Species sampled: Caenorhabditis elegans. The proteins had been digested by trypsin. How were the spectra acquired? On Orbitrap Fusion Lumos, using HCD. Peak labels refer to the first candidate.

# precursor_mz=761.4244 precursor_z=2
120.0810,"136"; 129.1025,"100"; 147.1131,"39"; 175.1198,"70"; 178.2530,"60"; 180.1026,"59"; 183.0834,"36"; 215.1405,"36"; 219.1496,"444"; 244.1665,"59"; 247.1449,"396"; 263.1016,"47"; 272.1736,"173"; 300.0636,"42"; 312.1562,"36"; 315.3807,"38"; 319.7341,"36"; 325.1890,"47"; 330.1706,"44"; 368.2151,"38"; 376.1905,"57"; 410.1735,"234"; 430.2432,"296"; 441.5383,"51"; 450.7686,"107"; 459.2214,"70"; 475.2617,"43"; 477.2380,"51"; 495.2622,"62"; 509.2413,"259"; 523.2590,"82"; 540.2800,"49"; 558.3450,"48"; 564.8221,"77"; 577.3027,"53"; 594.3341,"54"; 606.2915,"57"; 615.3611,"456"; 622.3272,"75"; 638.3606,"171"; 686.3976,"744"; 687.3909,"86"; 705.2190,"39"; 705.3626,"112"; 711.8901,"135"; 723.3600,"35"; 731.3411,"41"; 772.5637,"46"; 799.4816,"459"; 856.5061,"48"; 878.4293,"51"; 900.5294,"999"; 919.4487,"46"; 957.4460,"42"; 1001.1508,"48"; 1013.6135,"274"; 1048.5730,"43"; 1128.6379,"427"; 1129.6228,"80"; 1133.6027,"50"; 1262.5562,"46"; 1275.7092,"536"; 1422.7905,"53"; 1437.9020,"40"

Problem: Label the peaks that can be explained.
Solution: imm(F) 120.0810, y1 175.1198, internal IT 215.1405, a2 219.1496, b2 247.1449, internal FD 263.1016, internal FDI 376.1905, internal FFD 410.1735, y4 430.2432, y9++ 450.7686, internal FDIT 477.2380, b4 509.2413, internal FFDI 523.2590, y11++ 564.8221, a5 594.3341, y6 615.3611, b5 622.3272, y12++ 638.3606, y7 686.3976, b6-H2O 705.3626, y13++ 711.8901, y8 799.4816, y9 900.5294, y10 1013.6135, y11 1128.6379, y12 1275.7092, y13 1422.7905

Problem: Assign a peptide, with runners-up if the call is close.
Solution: VFFDITIAGKPTGR
Conf.: 0.99

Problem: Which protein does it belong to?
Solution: Peptidyl-prolyl cis-trans isomerase 7 (cyn-7, P52015), residues 6 to 19.

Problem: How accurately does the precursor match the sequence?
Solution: Theory gives m/z 761.4248; the error is then -0.6 ppm.

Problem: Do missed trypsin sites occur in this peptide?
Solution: The peptide contains none.

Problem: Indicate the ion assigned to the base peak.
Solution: m/z 900.5294, ion y9, the last 9 residues (TIAGKPTGR), charge 1+.